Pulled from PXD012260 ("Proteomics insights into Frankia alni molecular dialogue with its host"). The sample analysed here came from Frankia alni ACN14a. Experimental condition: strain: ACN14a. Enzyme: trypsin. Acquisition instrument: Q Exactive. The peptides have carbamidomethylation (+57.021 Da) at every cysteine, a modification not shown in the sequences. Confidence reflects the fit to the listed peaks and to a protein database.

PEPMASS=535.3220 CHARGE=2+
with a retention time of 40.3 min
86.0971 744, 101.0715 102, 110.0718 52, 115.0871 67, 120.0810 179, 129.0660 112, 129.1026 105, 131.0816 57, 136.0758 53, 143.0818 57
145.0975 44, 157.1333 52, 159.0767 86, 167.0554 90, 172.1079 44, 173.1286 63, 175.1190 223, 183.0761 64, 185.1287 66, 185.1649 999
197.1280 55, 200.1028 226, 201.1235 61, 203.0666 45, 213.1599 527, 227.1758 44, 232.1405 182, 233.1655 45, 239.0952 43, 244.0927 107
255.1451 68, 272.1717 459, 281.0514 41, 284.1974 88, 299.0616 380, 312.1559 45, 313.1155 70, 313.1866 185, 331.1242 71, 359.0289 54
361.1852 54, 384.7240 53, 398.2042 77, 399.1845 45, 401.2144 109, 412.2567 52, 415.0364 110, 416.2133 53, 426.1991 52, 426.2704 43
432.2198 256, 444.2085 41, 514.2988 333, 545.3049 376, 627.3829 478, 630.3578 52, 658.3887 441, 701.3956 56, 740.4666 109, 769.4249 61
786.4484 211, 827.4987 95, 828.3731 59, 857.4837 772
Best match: VIAQLIAEGR, 99%
Monoisotopic mass: 1068.6291 Da
Precursor mass error: +0.3 ppm
Measured neutral mass: 1068.629 Da
Labelled peaks: immonium L/I at 86.0971, immonium Q at 101.0715, int IA-CO at 157.1333, int AQ-CO at 172.1079, y1 at 175.1190, int IA at 185.1287, a2 at 185.1649, int AQ at 200.1028, b2 at 213.1599, int LI at 227.1758, y2 at 232.1405, b3 at 284.1974, int IAQ at 313.1866, y3 at 361.1852, y7-H2O^2 at 384.7240, b4 at 412.2567, int IAQL at 426.2704, y4 at 432.2198, y5 at 545.3049, y6 at 658.3887, y7-NH3 at 769.4249, y7 at 786.4484, y8 at 857.4837
Probable co-eluting peptide: AGDSLLIEPR, 2+, precursor 535.80. Ions: b2 at 129.0660, b3 at 244.0927, y2 at 272.1717, b4 at 331.1242, y3 at 401.2144, b5 at 444.2085, y4 at 514.2988, y5 at 627.3829, y6 at 740.4666, y7 at 827.4987